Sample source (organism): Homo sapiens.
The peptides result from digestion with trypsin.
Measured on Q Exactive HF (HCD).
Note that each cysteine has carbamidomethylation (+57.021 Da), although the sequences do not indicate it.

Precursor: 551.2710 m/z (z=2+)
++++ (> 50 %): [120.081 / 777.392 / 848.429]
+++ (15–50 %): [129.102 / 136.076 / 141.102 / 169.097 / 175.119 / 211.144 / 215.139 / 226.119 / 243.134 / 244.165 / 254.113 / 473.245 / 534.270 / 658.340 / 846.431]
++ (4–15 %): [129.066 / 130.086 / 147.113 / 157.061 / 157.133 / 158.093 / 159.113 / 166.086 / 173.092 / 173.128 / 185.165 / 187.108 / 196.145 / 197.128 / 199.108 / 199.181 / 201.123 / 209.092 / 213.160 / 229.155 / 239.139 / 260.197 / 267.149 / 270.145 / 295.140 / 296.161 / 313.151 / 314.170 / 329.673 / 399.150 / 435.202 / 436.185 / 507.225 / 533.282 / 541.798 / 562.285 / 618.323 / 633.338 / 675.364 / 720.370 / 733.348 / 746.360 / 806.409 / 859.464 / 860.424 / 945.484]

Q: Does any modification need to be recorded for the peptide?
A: Yes, this peptide has acetylation on the N-terminus.

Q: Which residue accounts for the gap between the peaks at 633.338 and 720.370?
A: The residue matching the gap of 87.032 is serine (S), residue mass 87.032.

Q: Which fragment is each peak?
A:
mz,ion
175.119,y1 +R
435.202,y3 +ME
534.270,y4 +V
633.338,y5 +V
720.370,y6 +S
777.392,y7 +G
848.429,y8 +A
945.484,y9 +P
473.245,y9^2
157.061,b1 +[+42.0106]-N
254.113,b2 +P
158.093,y1-NH3
129.066,a1
226.119,a2
313.151,internal-PAGS

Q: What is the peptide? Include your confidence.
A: [+42.0106]-NPAGSVVMER 85%

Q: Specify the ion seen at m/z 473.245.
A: At m/z 473.245: y9^2, corresponding to the last 9 residues (PAGSVVMER), charge 2+.

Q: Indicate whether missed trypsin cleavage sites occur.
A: Zero.